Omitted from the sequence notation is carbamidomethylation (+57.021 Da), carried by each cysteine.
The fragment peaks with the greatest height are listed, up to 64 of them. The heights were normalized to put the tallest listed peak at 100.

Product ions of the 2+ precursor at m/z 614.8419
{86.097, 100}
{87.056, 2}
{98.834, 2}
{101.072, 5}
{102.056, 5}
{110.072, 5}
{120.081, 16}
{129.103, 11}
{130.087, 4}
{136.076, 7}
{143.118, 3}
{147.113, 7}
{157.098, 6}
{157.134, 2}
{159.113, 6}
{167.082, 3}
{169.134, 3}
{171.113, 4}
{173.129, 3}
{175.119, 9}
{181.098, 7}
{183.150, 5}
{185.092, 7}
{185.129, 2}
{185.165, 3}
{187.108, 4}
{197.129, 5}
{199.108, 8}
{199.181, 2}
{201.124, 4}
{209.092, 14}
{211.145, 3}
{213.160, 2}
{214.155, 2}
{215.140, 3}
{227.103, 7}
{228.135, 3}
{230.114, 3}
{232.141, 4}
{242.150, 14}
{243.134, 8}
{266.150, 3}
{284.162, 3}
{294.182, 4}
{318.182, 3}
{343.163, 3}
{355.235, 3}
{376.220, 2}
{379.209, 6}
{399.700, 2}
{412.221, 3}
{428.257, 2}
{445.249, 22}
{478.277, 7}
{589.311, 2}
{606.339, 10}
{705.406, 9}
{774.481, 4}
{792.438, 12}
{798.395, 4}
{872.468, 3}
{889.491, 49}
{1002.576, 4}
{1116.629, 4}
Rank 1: EPIPSVQVFGR [high]
Mods: none
Intensity explained: 71%
Cleavages seen: 9 of 10
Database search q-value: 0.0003
Precursor neutral mass: 1227.669 Da
Order taken from the database: E1-P2
Fragment matches: 86.097 immonium L/I, 101.072 immonium Q, 102.056 a1, 120.081 immonium F, 157.098 PS-28 internal, 159.113 SV-28 internal, 167.082 PS-18 internal, 175.119 y1, 183.150 PI-28 internal, 185.092 PS internal, 187.108 SV internal, 199.108 a2, 209.092 b2-18, 211.145 PI internal, 227.103 b2, 228.135 VQ internal, 232.141 y2, 266.150 PSV-18 internal, 284.162 PSV internal, 379.209 y3, 412.221 PSVQ internal, 445.249 y8^2+, 478.277 y4, 589.311 y5-17, 606.339 y5, 705.406 y6, 792.438 y7, 872.468 y8-17, 889.491 y8, 1002.576 y9

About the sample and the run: The proteins were cleaved with trypsin. The spectra were recorded on Q Exactive HF.